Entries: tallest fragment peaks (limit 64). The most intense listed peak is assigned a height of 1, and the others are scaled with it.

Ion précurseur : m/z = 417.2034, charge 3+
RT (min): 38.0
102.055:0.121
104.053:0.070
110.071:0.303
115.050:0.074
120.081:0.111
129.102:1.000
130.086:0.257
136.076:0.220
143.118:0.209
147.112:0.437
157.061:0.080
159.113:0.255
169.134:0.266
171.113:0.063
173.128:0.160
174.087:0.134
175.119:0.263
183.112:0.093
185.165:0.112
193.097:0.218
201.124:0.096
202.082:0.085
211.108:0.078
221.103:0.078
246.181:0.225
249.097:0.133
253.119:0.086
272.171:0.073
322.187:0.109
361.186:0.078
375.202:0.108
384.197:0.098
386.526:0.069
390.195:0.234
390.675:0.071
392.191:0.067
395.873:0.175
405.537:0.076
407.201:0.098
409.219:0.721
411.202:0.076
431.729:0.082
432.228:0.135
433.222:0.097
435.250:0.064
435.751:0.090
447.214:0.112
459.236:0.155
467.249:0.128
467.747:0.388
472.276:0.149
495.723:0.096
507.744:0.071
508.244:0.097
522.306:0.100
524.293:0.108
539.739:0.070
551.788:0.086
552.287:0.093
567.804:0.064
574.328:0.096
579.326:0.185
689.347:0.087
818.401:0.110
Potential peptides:
- M(ox)HKEEGLSFR (confidence 99%)
Theoretical neutral mass: 1248.5921 Da
Error: -3.0 ppm
Share of listed intensity explained: 26%
Bond coverage: 6 of 9
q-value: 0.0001
Measured neutral mass: 1248.588 Da
Residues whose order the peaks leave open: H2-E5
Interpreted peaks:
175.119,y(1)
322.187,y(2)
409.219,y(3)
522.306,y(4)
579.326,y(5)
551.788,y(9)^2
392.191,y(3)-NH3
221.103,b(2)-CH4SO
395.873,precursor-CH4SO^3
411.202,precursor-H2O^3
102.055,Imm-E
104.053,Imm-M
110.071,Imm-H
120.081,Imm-F
552.287,y(9)^2 13C

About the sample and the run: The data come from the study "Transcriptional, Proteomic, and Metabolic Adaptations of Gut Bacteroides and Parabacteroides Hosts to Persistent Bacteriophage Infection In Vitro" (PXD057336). Proteins were digested with trypsin. Data were collected with HCD fragmentation on Orbitrap Exploris 480.